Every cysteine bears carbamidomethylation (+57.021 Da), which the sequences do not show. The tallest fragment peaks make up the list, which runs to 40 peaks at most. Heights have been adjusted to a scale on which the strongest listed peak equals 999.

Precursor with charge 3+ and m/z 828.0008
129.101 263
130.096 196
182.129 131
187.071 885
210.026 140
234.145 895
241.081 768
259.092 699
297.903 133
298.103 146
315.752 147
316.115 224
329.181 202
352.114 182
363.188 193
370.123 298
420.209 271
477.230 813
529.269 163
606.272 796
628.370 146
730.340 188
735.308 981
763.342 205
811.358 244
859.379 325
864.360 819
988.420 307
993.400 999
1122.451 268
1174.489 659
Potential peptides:
* KAEQGSEEEGEGEEEEEEGGESK: 99%
Calculated monoisotopic mass: 2480.9787 Da
Precursor error: +0.8 ppm
Explained intensity: 85%
Bond coverage: 14 of 22
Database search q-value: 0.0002
Precursor neutral mass: 2480.981 Da
Residues whose order the peaks leave open: K1-E3, Q4-E7, G10-E11, G12-E13, S22-K23
Ions assigned: y2+ at 234.145 | y3+ at 363.188 | y4+ at 420.209 | y5+ at 477.230 | y6+ at 606.272 | y7+ at 735.308 | y8+ at 864.360 | y9+ at 993.400 | y10+ at 1122.451 | b3+ at 329.181 | b7+ at 730.340 | b8+ at 859.379 | b9+ at 988.420 | b11+ at 1174.489 | y1-H2O+ at 129.101 | b2-H2O+ at 182.129 | internal EG at 187.071 | internal EE-H2O at 241.081 | internal EE at 259.092 | internal EEG-H2O at 298.103 | internal EEG at 316.115

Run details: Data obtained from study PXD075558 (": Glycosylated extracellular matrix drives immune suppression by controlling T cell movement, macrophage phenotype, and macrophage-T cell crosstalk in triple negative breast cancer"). Source species: Homo sapiens. Proteins were subjected to digestion with trypsin. Measurements were performed with Q Exactive as the instrument.